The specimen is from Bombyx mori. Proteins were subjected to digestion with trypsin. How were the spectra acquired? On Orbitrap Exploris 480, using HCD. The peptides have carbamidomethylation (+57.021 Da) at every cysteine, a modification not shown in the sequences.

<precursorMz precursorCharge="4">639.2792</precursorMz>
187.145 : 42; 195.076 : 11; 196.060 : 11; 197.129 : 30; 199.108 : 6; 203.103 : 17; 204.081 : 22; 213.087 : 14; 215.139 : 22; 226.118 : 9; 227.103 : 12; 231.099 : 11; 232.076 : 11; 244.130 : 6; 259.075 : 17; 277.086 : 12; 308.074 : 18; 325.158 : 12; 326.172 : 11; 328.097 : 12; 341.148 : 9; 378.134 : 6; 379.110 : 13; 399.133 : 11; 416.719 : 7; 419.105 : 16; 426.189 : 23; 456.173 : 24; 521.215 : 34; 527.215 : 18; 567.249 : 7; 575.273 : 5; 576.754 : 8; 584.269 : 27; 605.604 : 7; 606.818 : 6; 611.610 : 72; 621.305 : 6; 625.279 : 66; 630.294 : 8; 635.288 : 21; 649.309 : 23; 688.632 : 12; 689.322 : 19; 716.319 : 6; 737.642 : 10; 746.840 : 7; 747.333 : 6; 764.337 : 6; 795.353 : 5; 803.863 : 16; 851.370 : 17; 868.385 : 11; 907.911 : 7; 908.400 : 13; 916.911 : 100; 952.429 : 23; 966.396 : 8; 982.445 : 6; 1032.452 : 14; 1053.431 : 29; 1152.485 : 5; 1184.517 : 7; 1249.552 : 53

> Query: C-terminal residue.
R = arginine.

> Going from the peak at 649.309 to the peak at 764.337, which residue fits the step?
Observed difference: 115.028. Matching residue: aspartate (D). Residue mass: 115.027.

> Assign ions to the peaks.
187.145 = a2 | 197.129 = b2-H2O | 199.108 = internal PE-CO | 203.103 = internal TE-CO | 204.081 = internal CA-CO | 213.087 = internal TE-H2O | 215.139 = b2 | 227.103 = internal PE | 231.099 = internal TE | 232.076 = internal CA | 244.130 = internal DK | 259.075 = internal EM[Oxidation]-H2O | 277.086 = internal EM[Oxidation] | 308.074 = internal M[Oxidation]C | 325.158 = y5++ | 326.172 = b3-H2O | 341.148 = internal PEN | 378.134 = internal TEM[Oxidation] | 379.110 = internal M[Oxidation]CA | 426.189 = y7++ | 456.173 = internal PEND | 521.215 = y4 | 527.215 = y9++ | 576.754 = y10++ | 584.269 = internal PENDK | 611.610 = y16+++ | 625.279 = y11++ | 635.288 = y17+++ | 649.309 = y5 | 688.632 = y18+++ | 689.322 = y12++ | 737.642 = y19+++ | 746.840 = y13++ | 764.337 = y6 | 795.353 = y14-NH3++ | 803.863 = y14++ | 851.370 = y7 | 868.385 = y15++ | 907.911 = y16-H2O++ | 908.400 = y16-NH3++ | 916.911 = y16++ | 952.429 = y17++ | 966.396 = y8 | 1032.452 = y18++ | 1053.431 = y9 | 1249.552 = y11

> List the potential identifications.
LTEM[Oxidation]CAPENDKPVSDSDKGCER [high, 99%]

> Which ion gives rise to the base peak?
At m/z 916.911: y16++, corresponding to the last 16 residues (PENDKPVSDSDKGCER), charge 2+.